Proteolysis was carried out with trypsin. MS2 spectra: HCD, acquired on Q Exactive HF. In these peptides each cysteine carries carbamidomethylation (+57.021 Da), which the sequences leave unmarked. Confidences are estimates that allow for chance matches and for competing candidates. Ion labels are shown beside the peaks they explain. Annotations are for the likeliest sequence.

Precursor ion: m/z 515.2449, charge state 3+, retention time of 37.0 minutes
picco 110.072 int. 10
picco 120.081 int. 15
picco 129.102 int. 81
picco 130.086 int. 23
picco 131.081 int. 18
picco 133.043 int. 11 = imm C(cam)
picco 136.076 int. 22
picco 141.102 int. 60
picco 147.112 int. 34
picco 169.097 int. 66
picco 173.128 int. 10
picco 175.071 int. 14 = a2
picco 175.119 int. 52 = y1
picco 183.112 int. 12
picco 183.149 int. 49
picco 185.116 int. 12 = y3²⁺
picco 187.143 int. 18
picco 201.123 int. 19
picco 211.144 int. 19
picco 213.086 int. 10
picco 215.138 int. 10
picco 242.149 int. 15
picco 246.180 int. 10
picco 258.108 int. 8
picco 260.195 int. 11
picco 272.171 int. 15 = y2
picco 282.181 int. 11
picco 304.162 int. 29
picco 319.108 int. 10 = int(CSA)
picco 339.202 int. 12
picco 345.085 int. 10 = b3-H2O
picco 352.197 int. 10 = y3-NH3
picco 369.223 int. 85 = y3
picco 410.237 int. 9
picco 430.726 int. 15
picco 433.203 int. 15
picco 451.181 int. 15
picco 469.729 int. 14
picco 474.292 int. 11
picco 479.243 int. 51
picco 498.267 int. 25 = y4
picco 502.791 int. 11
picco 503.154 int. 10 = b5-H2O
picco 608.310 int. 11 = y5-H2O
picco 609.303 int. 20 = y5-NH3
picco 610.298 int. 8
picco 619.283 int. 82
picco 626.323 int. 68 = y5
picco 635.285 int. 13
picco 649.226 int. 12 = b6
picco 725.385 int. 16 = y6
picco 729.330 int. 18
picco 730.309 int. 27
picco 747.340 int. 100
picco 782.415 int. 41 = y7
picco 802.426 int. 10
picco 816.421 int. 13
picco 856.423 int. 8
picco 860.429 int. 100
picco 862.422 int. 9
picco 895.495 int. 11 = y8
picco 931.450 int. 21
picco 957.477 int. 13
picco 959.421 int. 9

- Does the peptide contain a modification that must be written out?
  No, none to report.

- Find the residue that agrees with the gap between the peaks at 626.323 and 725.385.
  A residue mass of 99.068, that of valine (V), matches the observed gap of 99.062.

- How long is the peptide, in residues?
  Peptide length = 14 residues.

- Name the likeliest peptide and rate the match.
  DSCSAQLGVQEPPR
Certainty: 0.99
Probably co-isolated: APIQWEER (2+), giving b2 169.097, b3 282.181, y2 304.162, b4 410.237, y3 433.203, y4 619.283, y5 747.340, y6 860.429, y7 957.477